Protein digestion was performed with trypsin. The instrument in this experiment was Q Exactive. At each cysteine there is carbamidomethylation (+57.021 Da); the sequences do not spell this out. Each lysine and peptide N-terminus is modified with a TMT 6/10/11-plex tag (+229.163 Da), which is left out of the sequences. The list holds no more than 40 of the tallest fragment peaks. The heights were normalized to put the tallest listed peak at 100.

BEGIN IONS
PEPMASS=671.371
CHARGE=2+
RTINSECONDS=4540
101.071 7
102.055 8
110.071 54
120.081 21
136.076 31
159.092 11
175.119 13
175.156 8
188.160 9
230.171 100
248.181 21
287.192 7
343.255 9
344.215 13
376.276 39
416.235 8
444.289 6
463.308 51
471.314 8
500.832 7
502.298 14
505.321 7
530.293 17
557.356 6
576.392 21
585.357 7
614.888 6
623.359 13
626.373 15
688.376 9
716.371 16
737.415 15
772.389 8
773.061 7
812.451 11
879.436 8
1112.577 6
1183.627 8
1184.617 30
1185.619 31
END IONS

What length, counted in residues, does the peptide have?
7 residues.

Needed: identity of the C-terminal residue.
It is lysine (K).

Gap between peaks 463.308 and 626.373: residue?
For a gap of 163.065, the match is tyrosine (Y), with residue mass 163.063.

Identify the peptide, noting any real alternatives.
GGWWYSK
Confidence in the match: 99%

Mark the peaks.
- 136.08: Y immonium
- 159.09: W immonium
- 230.17: tag ion
- 287.19: b1
- 344.22: b2
- 376.28: y1
- 463.31: y2
- 502.30: a3
- 530.29: b3
- 626.37: y3
- 688.38: a4
- 716.37: b4
- 812.45: y4
- 879.44: b5

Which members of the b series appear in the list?
b1, b2, b3, b4 and b5.